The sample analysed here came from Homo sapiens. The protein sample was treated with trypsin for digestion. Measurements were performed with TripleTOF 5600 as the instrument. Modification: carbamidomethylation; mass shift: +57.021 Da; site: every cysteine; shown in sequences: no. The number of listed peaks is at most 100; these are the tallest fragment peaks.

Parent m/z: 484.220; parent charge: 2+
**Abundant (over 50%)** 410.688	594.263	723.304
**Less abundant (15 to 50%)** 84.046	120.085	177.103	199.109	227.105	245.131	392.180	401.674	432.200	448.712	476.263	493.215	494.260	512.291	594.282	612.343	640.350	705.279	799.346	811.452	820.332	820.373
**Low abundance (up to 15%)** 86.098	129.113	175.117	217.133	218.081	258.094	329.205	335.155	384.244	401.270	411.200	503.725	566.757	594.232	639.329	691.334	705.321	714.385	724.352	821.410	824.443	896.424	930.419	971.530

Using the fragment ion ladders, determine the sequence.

Taking the precursor at m/z 484.220 with its charge of 2+, we get a neutral mass of 966.425 Da.

y series, read from the C-terminus, starting from water plus a proton (19.018):
y1 175.117: +156.099 = R
y2 335.155: +160.038 = C(+57.02)
y4 493.215: +158.060 = possibly A + S, or G + T (order not shown)
y5 594.263: +101.048 = T
y6 723.304: +129.041 = E
y7 820.373: +97.069 = P
End of the y ladder to MH+: 147.06 = F

From these steps alone: FPET[gap 158.060]CR.

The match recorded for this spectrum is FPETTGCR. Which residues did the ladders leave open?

158.060 = TG (calculated 158.069)
The whole peptide comes to 966.423 Da, against 966.425 measured.

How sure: 99%
Annotation: y1 175.12; y2 335.16; y4 493.22; y5 594.26; y6 723.30; y7 820.37; y7²⁺ 410.69; b2 245.13; y7-H2O²⁺ 401.67; a2 217.13; R immonium 129.11